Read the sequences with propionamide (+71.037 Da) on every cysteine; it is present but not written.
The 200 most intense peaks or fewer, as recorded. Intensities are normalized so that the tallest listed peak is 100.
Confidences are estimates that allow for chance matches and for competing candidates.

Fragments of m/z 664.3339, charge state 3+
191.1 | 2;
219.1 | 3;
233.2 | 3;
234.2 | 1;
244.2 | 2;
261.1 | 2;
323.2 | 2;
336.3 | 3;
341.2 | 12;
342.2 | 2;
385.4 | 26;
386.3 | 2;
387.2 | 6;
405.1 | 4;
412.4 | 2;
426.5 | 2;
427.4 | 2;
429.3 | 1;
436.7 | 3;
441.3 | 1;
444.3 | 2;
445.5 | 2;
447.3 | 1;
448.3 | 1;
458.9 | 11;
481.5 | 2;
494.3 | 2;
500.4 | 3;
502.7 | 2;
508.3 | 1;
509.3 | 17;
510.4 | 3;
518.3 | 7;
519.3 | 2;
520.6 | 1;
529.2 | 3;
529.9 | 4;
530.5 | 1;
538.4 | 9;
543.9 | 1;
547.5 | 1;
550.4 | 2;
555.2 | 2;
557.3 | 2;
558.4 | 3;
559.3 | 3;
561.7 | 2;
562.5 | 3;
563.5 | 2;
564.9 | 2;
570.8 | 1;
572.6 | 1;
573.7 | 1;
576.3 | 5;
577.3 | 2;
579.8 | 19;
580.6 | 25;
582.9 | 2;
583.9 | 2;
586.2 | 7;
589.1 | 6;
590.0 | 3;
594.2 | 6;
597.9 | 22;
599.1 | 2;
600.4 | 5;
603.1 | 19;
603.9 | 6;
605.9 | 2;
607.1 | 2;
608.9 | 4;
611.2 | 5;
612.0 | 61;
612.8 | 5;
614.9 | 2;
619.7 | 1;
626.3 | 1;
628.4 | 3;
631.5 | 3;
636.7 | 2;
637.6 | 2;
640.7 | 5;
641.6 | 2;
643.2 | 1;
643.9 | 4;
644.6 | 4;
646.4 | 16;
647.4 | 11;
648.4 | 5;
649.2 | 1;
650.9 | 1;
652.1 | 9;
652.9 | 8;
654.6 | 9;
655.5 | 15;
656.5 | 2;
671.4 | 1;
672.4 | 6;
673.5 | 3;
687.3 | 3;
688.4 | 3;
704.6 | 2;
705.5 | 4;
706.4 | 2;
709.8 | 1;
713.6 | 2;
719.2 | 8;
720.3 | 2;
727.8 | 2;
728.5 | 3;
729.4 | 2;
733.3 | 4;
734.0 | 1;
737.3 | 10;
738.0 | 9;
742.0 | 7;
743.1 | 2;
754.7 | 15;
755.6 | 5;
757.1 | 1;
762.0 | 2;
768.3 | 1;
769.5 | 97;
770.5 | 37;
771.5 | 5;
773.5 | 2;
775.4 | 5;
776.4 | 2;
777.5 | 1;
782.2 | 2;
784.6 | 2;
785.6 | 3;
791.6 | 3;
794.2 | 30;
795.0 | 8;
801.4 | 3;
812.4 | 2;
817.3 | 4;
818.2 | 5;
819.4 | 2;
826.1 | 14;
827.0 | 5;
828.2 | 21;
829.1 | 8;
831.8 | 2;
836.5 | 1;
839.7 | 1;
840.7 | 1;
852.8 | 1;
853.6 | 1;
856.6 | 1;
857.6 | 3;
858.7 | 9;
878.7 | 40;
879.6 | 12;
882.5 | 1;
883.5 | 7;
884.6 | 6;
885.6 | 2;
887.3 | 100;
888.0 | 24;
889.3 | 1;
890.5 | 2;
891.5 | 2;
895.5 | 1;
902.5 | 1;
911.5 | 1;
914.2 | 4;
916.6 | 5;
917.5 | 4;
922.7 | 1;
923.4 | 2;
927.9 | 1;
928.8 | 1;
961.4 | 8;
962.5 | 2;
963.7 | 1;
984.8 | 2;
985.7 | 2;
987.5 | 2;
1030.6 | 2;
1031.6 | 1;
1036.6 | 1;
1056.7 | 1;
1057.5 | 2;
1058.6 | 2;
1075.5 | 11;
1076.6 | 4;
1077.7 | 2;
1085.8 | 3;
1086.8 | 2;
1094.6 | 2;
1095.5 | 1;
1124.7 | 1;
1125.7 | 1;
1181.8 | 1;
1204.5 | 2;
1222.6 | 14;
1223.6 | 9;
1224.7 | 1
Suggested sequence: AFGEIEKN(deam)ANFPYPAPPK
Conf.: 0.85
Runners-up: AFGEIEKNAN(deam)FPYPAPPK - 0.10
The peaks do not settle the modification site.
Share of listed intensity explained: 45%
Stretches of unproven order: A1-F2, E6-K7, N8-A9, P14-A15, P17-K18
Peak identities for the leading candidate: 219.1 is b2, 244.2 is y2, 341.2 is y3, 385.4 is y7++, 458.9 is y8++, 509.3 is y5, 510.4 is y5 isotope, 518.3 is b5, 519.3 is b5 isotope, 538.4 is b10++, 608.9 is y11++, 612.0 is b11++, 672.4 is y6, 673.5 is y6 isotope, 737.3 is y13++, 742.0 is b13++, 769.5 is y7, 770.5 is y7 isotope, 775.4 is b7, 776.4 is b7 isotope, 794.2 is y14++, 826.1 is b15++, 858.7 is y15++, 887.3 is y16++, 916.6 is y8, 917.5 is y8 isotope, 961.4 is b9, 962.5 is b9 isotope, 1075.5 is b10, 1076.6 is b10 isotope, 1222.6 is b11, 1223.6 is b11 isotope

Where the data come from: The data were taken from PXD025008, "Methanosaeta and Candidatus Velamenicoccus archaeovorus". Sample conditions: run type: fraction series; organism: Methanosaeta and Candidatus Velamenicoccus archaeovorus (enrichment culture); material: cells; medium: methanogenic medium with limonene as carbon source; extract: 10 000 S pellet (10kS cells); fraction: gel slice 10. Digestion protease: trypsin. MS instrument: LTQ Orbitrap Velos | fragmentation: CID. Low-resolution MS/MS; allow 0.5 m/z on fragment masses.